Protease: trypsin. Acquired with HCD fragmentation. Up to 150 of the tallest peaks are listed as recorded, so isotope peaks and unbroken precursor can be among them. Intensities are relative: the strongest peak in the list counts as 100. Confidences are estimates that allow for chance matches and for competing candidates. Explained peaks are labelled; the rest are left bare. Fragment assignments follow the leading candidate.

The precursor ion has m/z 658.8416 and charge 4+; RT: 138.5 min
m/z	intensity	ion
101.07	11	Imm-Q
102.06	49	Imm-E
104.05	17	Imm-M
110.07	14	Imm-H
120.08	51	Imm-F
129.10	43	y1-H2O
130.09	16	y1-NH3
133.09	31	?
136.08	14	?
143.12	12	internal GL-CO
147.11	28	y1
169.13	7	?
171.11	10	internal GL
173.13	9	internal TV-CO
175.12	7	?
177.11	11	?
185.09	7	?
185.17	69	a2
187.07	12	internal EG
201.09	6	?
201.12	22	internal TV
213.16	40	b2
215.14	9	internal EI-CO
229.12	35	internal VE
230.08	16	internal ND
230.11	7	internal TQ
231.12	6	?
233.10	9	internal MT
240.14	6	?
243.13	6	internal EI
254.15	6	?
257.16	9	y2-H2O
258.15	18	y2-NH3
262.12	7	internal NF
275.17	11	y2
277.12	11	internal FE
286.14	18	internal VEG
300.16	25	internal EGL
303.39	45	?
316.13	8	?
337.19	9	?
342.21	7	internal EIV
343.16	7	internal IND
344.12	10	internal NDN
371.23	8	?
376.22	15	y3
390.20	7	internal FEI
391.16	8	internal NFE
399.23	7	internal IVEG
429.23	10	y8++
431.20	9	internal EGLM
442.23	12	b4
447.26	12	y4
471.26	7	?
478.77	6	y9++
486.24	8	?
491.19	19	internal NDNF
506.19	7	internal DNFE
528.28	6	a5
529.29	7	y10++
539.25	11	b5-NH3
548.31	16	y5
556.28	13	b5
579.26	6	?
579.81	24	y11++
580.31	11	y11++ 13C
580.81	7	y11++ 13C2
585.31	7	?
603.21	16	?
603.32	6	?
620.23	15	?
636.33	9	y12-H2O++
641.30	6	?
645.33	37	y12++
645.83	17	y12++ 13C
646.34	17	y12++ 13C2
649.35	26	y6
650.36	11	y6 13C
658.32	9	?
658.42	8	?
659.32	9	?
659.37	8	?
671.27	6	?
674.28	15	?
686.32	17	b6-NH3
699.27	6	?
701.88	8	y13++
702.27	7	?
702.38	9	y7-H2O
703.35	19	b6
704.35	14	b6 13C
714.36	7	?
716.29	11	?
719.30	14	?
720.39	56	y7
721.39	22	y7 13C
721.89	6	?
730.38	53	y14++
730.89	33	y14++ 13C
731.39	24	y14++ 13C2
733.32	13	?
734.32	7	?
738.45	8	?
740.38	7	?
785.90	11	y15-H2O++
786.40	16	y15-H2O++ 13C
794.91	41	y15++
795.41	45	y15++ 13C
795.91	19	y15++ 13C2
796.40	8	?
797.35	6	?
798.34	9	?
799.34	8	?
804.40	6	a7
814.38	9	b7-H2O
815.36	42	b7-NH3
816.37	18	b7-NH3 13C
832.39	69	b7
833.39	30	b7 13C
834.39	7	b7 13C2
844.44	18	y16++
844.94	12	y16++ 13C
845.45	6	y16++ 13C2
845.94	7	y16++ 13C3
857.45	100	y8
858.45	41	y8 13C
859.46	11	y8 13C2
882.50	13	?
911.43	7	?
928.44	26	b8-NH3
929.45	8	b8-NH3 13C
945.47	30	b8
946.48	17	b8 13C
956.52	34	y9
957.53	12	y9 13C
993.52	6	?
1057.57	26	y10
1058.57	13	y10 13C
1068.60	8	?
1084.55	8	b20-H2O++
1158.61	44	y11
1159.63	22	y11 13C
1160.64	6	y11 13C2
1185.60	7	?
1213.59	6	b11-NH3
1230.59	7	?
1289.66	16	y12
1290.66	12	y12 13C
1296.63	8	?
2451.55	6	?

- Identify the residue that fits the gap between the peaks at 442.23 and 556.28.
  The spacing of 114.05 matches asparagine (N), whose residue mass is 114.04.

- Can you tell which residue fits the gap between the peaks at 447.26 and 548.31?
  That is a gap of 101.05, so it matches threonine (T) (residue mass 101.05).

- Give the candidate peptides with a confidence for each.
  VINDNFEIVEGLMTTVHATTATQK
Conf.: very high

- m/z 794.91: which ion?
  The peak at m/z 794.91 belongs to y15++, i.e. the last 15 residues (EGLMTTVHATTATQK), charge 2+.

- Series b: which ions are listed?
  b2, b4, b5, b6, b7 and b8.

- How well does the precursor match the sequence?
  The m/z calculates to 658.8376, so the error is +6.0 ppm.